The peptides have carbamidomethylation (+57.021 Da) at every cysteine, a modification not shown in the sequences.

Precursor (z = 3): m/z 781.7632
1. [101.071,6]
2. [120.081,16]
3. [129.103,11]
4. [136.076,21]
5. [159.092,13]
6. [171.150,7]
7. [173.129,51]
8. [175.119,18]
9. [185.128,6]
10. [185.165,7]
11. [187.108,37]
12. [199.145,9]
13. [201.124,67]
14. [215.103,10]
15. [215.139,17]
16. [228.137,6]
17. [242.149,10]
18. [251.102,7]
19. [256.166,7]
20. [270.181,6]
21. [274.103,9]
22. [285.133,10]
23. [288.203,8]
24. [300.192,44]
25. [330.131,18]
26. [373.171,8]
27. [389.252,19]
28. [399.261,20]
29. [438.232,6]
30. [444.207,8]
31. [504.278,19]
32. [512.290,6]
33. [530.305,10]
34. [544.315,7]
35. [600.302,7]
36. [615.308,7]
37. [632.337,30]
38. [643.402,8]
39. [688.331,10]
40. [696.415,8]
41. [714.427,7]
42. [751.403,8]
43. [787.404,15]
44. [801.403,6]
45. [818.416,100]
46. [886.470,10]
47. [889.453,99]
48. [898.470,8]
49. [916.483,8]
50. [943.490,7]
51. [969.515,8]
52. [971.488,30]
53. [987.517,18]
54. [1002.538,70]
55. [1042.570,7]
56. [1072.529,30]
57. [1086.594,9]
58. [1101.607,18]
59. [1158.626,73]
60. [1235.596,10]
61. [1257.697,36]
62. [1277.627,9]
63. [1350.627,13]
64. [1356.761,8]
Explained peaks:
101.071,imm. Q
159.092,imm. W
171.150,internal VV-CO
173.129,a2
175.119,y1
185.128,internal LA
199.145,internal VV
201.124,b2
215.139,internal TL
256.166,internal VVG
270.181,internal AVV
274.103,internal ASD
288.203,y2
300.192,b3
373.171,internal SDAV
389.252,y3
399.261,b4
504.278,y4
512.290,b5-H2O
530.305,b5
615.308,y5-NH3
632.337,y5
696.415,b7-H2O
714.427,b7
818.416,y6
889.453,y7
898.470,b9-H2O
916.483,b9
969.515,b10-H2O
987.517,b10
1002.538,y8
1086.594,b11
1101.607,y9
1158.626,y10
1257.697,y11
1356.761,y12
Potential peptides:
- TVVVMLASDAVVGVIAWQDTLR	99%
Elemental formula: C105H175N27O31S | Monoisotopic mass: 2342.2668 Da | Precursor mass error: +0.4 ppm | Taxon: Vibrio cholerae | Precursor neutral mass: 2342.268 Da | Stretches of unproven order: T1-V2, L6-A7, S8-D9

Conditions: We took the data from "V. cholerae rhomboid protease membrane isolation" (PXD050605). Sample organism: Vibrio cholerae O1 biovar El Tor str. N16961. Recorded for this sample: strain: N16961; material: membrane fraction; fraction: gel band 10. Digest: trypsin. Acquisition was done on Orbitrap Fusion Lumos.